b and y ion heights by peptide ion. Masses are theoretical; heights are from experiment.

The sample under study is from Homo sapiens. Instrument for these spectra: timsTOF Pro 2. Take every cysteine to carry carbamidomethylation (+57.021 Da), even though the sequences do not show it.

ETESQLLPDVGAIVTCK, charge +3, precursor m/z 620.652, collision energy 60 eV
[231.098, 8921] "b2", [307.143, 5391] "y2", [360.140, 4412] "b3", [408.191, 6567] "y3", [507.260, 5488] "y4", [620.344, 10000] "y5", [688.315, 7354] "b6", [748.402, 5098] "y7", [801.399, 6963] "b7", [847.471, 2451] "y8",
[962.498, 3628] "y9", [1059.550, 4019] "y10"

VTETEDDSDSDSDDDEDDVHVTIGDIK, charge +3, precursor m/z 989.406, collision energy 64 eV
[260.197, 10000] "y2", [432.245, 7856] "y4", [545.329, 7144] "y5", [646.377, 8394] "y6", [745.445, 8750] "y7", [944.408, 9819] "y17++", [1096.600, 8931] "y10", [1211.627, 6250] "y11", [1455.696, 9819] "y13"

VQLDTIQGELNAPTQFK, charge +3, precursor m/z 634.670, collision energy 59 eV
[228.134, 10000] "b2", [294.181, 6968] "y2", [422.240, 6855] "y3", [456.245, 6406] "b4", [523.287, 9102] "y4", [524.277, 6406] "y9++", [557.293, 2472] "b5", [620.340, 6743] "y5", [673.359, 5059] "y12++", [691.377, 8203] "y6",
[805.420, 4607] "y7", [855.457, 8989] "b8", [918.504, 4382] "y8", [1104.568, 6855] "y10", [1232.627, 4270] "y11", [1282.664, 2472] "b12"

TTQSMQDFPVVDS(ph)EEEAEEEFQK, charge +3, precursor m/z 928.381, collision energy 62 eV
[275.171, 6407] "y2", [331.161, 8538] "b3", [405.187, 8203] "y6++", [418.193, 6742] "b4", [422.240, 7753] "y3", [505.227, 5843] "y8++", [549.234, 7192] "b5", [551.282, 6967] "y4", [634.270, 9549] "y10++", [677.292, 7077] "b6",
[680.325, 5731] "y5", [775.283, 2696] "y12++", [792.319, 10000] "b7", [809.368, 6291] "y6", [880.405, 9440] "y7", [922.877, 7418] "y15++", [939.388, 8088] "b8", [996.411, 2809] "y16++", [1009.447, 2247] "y8", [1036.440, 4382] "b9",
[1135.509, 5393] "b10", [1138.490, 3484] "y9", [1183.474, 7192] "y19++", [1234.577, 4495] "b11", [1267.532, 5058] "y10", [1349.604, 4044] "b12", [1434.531, 2135] "y11", [1549.558, 5731] "y12", [1648.626, 2022] "y13"

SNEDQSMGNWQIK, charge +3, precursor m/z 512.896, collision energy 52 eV
[202.082, 3774] "b2", [260.197, 7651] "y2", [331.125, 10000] "b3", [388.255, 6631] "y3", [546.269, 5410] "y9++", [661.242, 6021] "b6", [688.378, 6123] "y5", [725.325, 2654] "y12++", [745.399, 2654] "y6", [876.440, 5205] "y7"

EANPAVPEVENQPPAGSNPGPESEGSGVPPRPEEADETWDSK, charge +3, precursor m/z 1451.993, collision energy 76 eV
[315.130, 4607] "b3", [483.220, 10000] "b5", [582.288, 6631] "b6", [765.341, 2360] "y6", [828.879, 6968] "y14++", [907.452, 7080] "b9", [1538.692, 5283] "y30++", [1559.697, 2922] "y13", [1656.750, 2247] "y14", [1773.798, 6968] "y34++",
[1838.319, 1011] "y35++", [1886.846, 7192] "y36++"

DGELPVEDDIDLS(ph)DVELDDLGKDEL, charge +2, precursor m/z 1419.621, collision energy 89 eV
[302.098, 10000] "b3", [376.171, 3203] "y3", [415.182, 7734] "b4", [504.266, 4141] "y4", [512.235, 3438] "b5", [561.288, 5312] "y5", [611.304, 4297] "b6", [674.372, 8750] "y6", [740.346, 2969] "b7", [789.399, 3906] "y7",
[855.373, 3750] "b8", [904.426, 4844] "y8", [970.400, 5000] "b9", [1017.510, 859] "y9", [1083.484, 3125] "b10", [1146.552, 1016] "y10", [1311.595, 2266] "b12", [1527.646, 1875] "y13", [1640.730, 703] "y14", [1755.757, 4062] "y15",
[1821.731, 2969] "b16"

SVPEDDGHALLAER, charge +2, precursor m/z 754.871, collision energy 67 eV
[175.119, 1467] "y1", [304.162, 1804] "y2", [375.199, 4404] "y3", [488.283, 1652] "y4", [601.367, 3394] "y5", [643.257, 1652] "b6", [672.404, 10000] "y6", [809.463, 3516] "y7", [837.337, 2294] "b8", [866.484, 3425] "y8",
[908.374, 1499] "b9", [981.511, 2324] "y9", [1096.538, 3059] "y10", [1134.543, 1530] "b11", [1225.581, 2111] "y11", [1322.634, 3823] "y12", [1334.622, 795] "b13"

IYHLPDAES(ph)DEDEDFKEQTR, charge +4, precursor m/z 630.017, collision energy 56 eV
[175.119, 2279] "y1", [276.167, 2646] "y2", [331.185, 3162] "y5++", [370.192, 2096] "b6++", [404.225, 2869] "y3", [404.719, 735] "y6++", [414.214, 10000] "b3", [462.233, 2942] "y7++", [527.298, 1323] "b4", [533.268, 6763] "y4",
[584.267, 4119] "y9++", [648.789, 2059] "y10++", [661.363, 2720] "y5", [706.302, 2059] "y11++", [739.377, 1838] "b6", [808.431, 2573] "y6", [810.414, 1875] "b7", [889.841, 3677] "y14++", [923.458, 2021] "y7", [995.881, 1581] "y16++",
[1052.501, 698] "y8", [1167.528, 1544] "y9", [1296.570, 331] "y10"

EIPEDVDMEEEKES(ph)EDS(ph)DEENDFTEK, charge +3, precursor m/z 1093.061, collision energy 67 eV
[243.134, 4285] "b2", [276.155, 10000] "y2", [377.203, 8301] "y3", [469.229, 7007] "b4", [524.271, 4558] "y4", [584.256, 5308] "b5", [639.298, 5850] "y5", [647.230, 2788] "y10++", [683.325, 3945] "b6", [753.341, 6465] "y6",
[798.352, 6123] "b7", [882.384, 8027] "y7", [917.285, 3469] "y14++", [929.392, 1428] "b8", [981.332, 4490] "y15++", [1011.427, 9253] "y8", [1045.854, 4626] "y16++", [1058.435, 2245] "b9", [1110.375, 6528] "y17++", [1126.453, 4829] "y9",
[1174.896, 3674] "y18++", [1187.477, 3198] "b10", [1198.400, 3264] "b19++", [1240.416, 4353] "y19++", [1262.922, 2449] "b20++", [1293.452, 612] "y10", [1297.930, 4490] "y20++", [1316.520, 3198] "b11", [1347.464, 3333] "y21++", [1377.456, 1497] "b22++",
[1404.978, 2585] "y22++", [1408.479, 681] "y11", [1469.499, 3877] "y23++", [1501.515, 4558] "b24++", [1518.025, 4829] "y24++", [1537.521, 1361] "y12", [1573.657, 816] "b13", [1704.520, 2925] "y13", [1833.562, 1293] "y14"

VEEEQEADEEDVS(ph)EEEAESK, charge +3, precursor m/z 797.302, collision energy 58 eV
[229.118, 5825] "b2", [234.145, 6924] "y2", [358.161, 10000] "b3", [363.187, 9121] "y3", [434.225, 7803] "y4", [487.203, 5933] "b4", [563.267, 9668] "y5", [615.262, 5713] "b5", [666.248, 6704] "y11++", [692.310, 7144] "y6",
[744.305, 5493] "b6", [815.342, 2637] "b7", [821.352, 5605] "y7", [930.369, 2087] "b8", [988.351, 5493] "y8", [1059.411, 2527] "b9", [1081.394, 1099] "y18++", [1087.419, 3845] "y9", [1188.454, 4285] "b10", [1202.446, 3406] "y10",
[1303.481, 3955] "b11", [1460.531, 2087] "y12"

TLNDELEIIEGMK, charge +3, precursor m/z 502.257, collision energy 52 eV
[215.139, 5239] "b2", [278.153, 5581] "y2", [329.182, 2534] "b3", [335.175, 10000] "y3", [444.209, 2671] "b4", [464.217, 5308] "y4", [573.251, 2773] "b5", [577.301, 9282] "y5", [690.385, 4658] "y6", [815.378, 1610] "b7",
[819.428, 3186] "y7", [932.512, 2261] "y8"